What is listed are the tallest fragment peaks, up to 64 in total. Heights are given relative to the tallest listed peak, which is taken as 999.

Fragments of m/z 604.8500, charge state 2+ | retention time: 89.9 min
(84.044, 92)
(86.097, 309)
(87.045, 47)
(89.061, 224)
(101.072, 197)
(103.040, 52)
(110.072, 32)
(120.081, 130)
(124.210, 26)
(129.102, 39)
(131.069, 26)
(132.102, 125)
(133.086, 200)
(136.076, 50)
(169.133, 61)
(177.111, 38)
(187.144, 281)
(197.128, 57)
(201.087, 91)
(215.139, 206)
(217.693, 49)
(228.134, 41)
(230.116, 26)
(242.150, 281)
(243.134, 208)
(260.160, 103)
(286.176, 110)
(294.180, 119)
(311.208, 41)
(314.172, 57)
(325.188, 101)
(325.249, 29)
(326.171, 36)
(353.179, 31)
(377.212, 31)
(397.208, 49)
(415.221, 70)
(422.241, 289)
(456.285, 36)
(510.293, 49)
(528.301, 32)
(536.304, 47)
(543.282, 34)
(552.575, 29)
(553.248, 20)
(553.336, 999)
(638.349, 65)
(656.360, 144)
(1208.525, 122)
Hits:
#1 TLAELQPPVQL (confidence 99%)
Formula: C55H93N13O17
Matched intensity: 75%
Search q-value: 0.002
Protein match: Calmodulin-regulated spectrin-associated protein 1 (CAMSAP1, Q5T5Y3)
Residues: 380-390
Measured neutral mass: 1207.685 Da
Peak annotations:
ion	m/z
y1	132.102
y2	260.160
y4	456.285
y5	553.336
b2	215.139
b3	286.176
b4	415.221
b5	528.301
b6	656.360
y2-H2O	242.150
y2-NH3	243.134
y5-NH3	536.304
b2-H2O	197.128
b4-H2O	397.208
b5-H2O	510.293
b6-H2O	638.349
a2	187.144
int AE	201.087
int VQ	228.134
int PPV	294.180
int LAE	314.172
int PVQ	325.188
int QPPV	422.241
immonium E-H2O	84.044
immonium L/I	86.097
immonium Q	101.072

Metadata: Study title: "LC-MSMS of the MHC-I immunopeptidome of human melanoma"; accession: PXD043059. In terms of species, the sample is from Homo sapiens. No protease step here; the peptides were measured undigested. Run on orbitrap.